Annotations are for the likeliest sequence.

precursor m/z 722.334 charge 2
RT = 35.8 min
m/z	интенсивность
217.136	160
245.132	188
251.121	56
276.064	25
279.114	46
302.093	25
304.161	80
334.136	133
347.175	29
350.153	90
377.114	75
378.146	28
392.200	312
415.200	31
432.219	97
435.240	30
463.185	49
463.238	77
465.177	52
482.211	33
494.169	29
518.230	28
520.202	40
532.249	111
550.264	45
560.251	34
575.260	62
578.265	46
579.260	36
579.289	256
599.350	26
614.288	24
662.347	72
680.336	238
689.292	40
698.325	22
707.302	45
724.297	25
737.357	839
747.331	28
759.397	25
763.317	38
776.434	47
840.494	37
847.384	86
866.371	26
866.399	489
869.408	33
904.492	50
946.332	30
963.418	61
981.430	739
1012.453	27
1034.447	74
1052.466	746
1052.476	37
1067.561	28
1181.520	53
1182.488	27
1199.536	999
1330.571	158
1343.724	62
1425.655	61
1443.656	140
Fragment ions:
  304.161 y2
  432.219 y3
  579.289 y4
  680.336 y5
  737.357 y6
  866.399 y7
  981.430 y8
  1052.466 y9
  1199.536 y10
  1330.571 y11
  245.132 b2
  392.200 b3
  463.238 b4
  578.265 b5
  707.302 b6
  1012.453 b9
  963.418 y8-H2O
  482.211 y8-H2O 2+
  1034.447 y9-H2O
  1181.520 y10-H2O
  560.251 b5-H2O
  689.292 b6-H2O
  217.136 a2
  435.240 a4
  1443.656 p
  251.121 internal-MF-CO
  279.114 internal-MF
  350.153 internal-MFA
  463.185 internal-FADE
  465.177 internal-MFAD
Best hit: LMFADEGTFQER, 0.99
Modified residues: none
Explained intensity: 81%
Protein's organism: Caulobacter vibrioides
Measured neutral mass: 1442.653 Da

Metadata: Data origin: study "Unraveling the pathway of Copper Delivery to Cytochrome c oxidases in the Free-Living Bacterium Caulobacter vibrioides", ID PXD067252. Sample origin: Caulobacter vibrioides NA1000. Experimental condition: strain: NA1000; material: whole cells. Proteins were proteolysed with trypsin. MS/MS acquired on timsTOF Pro.